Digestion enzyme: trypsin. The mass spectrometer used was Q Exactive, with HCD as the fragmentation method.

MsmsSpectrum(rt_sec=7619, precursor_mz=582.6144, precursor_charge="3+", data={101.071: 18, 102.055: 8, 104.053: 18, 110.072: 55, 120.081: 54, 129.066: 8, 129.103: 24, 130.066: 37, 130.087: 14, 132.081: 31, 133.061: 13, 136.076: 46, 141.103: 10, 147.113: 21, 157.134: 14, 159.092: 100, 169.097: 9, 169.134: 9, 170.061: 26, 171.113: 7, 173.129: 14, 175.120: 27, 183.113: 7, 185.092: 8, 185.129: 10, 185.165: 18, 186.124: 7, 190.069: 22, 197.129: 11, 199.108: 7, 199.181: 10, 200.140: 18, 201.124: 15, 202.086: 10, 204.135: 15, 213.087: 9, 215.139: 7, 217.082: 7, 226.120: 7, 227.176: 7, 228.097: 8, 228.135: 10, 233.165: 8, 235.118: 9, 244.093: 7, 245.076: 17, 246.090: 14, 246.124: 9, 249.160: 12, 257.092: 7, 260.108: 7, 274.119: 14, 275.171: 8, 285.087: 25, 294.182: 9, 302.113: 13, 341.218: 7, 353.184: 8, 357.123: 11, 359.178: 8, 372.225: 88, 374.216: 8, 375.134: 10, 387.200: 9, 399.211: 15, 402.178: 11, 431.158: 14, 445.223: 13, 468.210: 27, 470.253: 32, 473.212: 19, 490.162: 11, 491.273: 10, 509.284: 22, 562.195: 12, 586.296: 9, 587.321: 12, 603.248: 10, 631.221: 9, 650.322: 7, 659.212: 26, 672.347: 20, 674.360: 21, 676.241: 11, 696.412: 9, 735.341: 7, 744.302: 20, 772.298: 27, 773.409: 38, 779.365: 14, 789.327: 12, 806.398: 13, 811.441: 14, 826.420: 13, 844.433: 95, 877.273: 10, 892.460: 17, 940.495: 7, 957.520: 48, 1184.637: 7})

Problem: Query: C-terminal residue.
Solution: Lysine (K)

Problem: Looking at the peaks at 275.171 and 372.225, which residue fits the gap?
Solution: The difference is 97.054, which corresponds to proline (P), residue mass 97.053.

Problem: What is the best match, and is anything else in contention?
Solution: WDEMNIIATYHPAGK (99%)

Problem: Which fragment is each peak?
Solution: 101.071 int. AG-28 | 102.055 immonium E | 104.053 immonium M | 110.072 immonium H | 129.066 int. AG | 129.103 y1-18 | 130.087 y1-17 | 136.076 immonium Y | 141.103 int. PA-28 | 147.113 y1 | 157.134 int. IA-28 | 159.092 immonium W | 169.097 int. PA | 185.129 int. IA | 186.124 y2-18 | 199.181 int. II-28 | 200.140 int. NI-28 | 204.135 y2 | 217.082 int. DE-28 | 226.120 int. PAG | 227.176 int. II | 228.135 int. NI | 235.118 int. HP | 245.076 int. DE | 246.090 int. MN | 274.119 a2 | 275.171 y3 | 302.113 b2 | 341.218 int. NII | 357.123 int. EMN-18 | 359.178 int. MNI | 372.225 y4 | 375.134 int. EMN | 387.200 y7^2 | 402.178 int. TYH | 431.158 b3 | 470.253 y9-18^2 | 473.212 int. ATYH | 490.162 int. DEMN | 509.284 y5 | 562.195 b4 | 659.212 b5-17 | 672.347 y6 | 676.241 b5 | 772.298 b6-17 | 789.327 b6 | 826.420 y8-18 | 844.433 y8 | 940.495 y9-17 | 957.520 y9 | 1184.637 y11

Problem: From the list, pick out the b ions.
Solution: b2, b3, b4, b5 and b6.

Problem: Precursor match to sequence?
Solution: With a calculated m/z of 582.6154, the error comes to -1.7 ppm.

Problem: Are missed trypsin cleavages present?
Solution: None present.

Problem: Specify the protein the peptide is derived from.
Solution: Protein phosphatase 1 regulatory inhibitor subunit 2 (PPP1R2, Q5F327, Gallus gallus), residues 59 to 73.